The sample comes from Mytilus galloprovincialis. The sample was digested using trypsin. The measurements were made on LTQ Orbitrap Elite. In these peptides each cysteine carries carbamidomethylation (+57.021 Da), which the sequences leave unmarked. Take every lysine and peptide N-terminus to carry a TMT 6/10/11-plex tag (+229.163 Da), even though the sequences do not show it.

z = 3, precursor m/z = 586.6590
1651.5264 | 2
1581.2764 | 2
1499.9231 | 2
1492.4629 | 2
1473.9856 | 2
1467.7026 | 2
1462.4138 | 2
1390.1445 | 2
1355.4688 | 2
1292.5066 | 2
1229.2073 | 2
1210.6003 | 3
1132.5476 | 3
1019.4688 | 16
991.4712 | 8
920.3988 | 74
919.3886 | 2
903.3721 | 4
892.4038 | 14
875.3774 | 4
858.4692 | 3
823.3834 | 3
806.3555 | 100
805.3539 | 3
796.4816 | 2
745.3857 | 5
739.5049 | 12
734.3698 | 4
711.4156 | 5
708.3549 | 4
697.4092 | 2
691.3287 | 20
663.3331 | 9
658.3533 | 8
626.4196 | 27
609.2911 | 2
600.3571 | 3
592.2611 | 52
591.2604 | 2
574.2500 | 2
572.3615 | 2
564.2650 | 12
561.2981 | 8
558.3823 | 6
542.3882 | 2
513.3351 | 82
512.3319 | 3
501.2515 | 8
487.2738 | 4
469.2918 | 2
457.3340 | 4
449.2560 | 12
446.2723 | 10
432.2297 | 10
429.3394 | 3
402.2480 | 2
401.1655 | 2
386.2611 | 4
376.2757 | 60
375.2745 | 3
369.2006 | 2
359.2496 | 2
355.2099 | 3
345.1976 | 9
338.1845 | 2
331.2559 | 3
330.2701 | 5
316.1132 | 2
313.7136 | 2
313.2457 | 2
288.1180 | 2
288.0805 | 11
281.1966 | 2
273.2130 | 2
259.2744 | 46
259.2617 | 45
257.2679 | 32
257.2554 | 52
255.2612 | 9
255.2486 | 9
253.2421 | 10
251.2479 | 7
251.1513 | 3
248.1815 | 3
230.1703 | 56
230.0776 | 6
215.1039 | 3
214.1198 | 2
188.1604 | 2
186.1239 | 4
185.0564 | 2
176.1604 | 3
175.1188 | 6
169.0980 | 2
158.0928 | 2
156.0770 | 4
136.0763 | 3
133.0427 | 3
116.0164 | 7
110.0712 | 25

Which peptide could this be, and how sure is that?
DSCVDNVLLHK - 0.99

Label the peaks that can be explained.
{"Imm-H": 110.07, "Imm-C(cam)": 133.04, "internal NV-CO": 186.12, "internal NV": 214.12, "internal VD": 215.10, "internal DN": 230.08, "intact tag": 230.17, "internal LH": 251.15, "y3++": 313.71, "b1": 345.20, "y1-NH3": 359.25, "y1": 376.28, "b2": 432.23, "y2": 513.34, "a3": 564.27, "b3-H2O": 574.25, "b3": 592.26, "y3": 626.42, "a4": 663.33, "b4": 691.33, "y4": 739.50, "b5": 806.36, "a6": 892.40, "b6-NH3": 903.37, "b6": 920.40, "a7": 991.47, "b7": 1019.47, "b8": 1132.55}

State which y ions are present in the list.
y1, y2, y3 and y4.

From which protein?
Hexosyltransferase (MGAL_10B022992, A0A8B6D2Q2), residues 232 to 242.